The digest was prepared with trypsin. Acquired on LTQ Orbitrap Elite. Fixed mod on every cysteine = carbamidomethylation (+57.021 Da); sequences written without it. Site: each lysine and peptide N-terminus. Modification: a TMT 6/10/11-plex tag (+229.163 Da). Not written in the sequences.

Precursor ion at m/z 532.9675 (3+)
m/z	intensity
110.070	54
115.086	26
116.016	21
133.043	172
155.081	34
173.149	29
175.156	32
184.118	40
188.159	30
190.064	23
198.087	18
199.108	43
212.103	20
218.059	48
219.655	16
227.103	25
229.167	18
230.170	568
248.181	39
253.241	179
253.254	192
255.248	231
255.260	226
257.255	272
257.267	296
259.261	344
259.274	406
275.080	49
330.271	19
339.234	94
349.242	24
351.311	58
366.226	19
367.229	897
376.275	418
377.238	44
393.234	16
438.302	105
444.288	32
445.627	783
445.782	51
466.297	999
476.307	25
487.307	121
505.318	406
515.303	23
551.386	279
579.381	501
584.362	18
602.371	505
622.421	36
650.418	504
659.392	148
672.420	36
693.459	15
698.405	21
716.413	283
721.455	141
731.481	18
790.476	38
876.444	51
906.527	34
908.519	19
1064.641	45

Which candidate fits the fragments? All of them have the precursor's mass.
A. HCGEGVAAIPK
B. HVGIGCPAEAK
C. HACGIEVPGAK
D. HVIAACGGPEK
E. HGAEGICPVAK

Answer D: HVIAACGGPEK.

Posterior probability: 99%
Peak identities: 376.28 = y1+, 505.32 = y2+, 602.37 = y3+, 659.39 = y4+, 716.41 = y5+, 876.44 = y6+, 367.23 = b1+, 184.12 = b1++, 466.30 = b2+, 579.38 = b3+, 650.42 = b4+, 721.46 = b5+, 487.31 = y2-H2O+, 584.36 = y3-H2O+, 698.41 = y5-H2O+, 339.23 = a1+, 438.30 = a2+, 551.39 = a3+, 622.42 = a4+, 693.46 = a5+, 155.08 = internal GP, 190.06 = internal CG-CO, 199.11 = internal PE-CO, 212.10 = internal GGP, 218.06 = internal CG, 227.10 = internal PE, 275.08 = internal CGG, 110.07 = Imm-H, 133.04 = Imm-C(cam), 230.17 = whole tag